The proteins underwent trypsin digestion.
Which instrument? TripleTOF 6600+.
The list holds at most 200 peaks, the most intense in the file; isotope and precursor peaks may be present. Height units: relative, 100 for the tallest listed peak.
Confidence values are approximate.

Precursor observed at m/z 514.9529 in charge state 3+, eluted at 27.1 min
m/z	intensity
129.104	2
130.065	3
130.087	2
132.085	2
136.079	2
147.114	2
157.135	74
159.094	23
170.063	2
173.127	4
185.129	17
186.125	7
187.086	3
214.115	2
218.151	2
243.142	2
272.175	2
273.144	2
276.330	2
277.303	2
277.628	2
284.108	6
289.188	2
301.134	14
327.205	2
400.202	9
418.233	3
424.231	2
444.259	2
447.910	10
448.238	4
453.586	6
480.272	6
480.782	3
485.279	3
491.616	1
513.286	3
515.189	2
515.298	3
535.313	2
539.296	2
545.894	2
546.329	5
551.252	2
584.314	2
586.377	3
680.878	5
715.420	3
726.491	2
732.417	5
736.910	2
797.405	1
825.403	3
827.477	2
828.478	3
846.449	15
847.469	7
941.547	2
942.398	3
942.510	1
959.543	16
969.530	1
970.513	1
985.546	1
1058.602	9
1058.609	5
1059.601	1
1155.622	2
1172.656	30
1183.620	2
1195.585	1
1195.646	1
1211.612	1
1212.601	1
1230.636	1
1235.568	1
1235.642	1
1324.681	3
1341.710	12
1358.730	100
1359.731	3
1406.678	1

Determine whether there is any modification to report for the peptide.
Modifications to report: none.

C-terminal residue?
K, that is, lysine.

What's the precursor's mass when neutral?
Computed: 1541.837 Da. Method: (m/z − 1.00728) × 3.

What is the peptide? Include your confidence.
AIWNVINWKEAAK
Assignment confidence: high, 99%
Close rivals: none

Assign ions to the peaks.
129.104: y1-H2O; 130.087: y1-NH3; 147.114: y1; 157.135: a2; 159.094: imm(W); 185.129: b2; 218.151: y2; 289.188: y3; 301.134: WN internal; 327.205: NVI internal; 400.202: WNV internal; 418.233: y4; 480.272: y8++; 513.286: IWNV internal; 546.329: y5; 584.314: b5; 732.417: y6; 846.449: y7; 942.510: y8-NH3; 959.543: y8; 1058.602: y9; 1059.601: y9 iso1; 1155.622: y10-NH3; 1172.656: y10; 1341.710: y11-NH3; 1358.730: y11; 1359.731: y11 iso1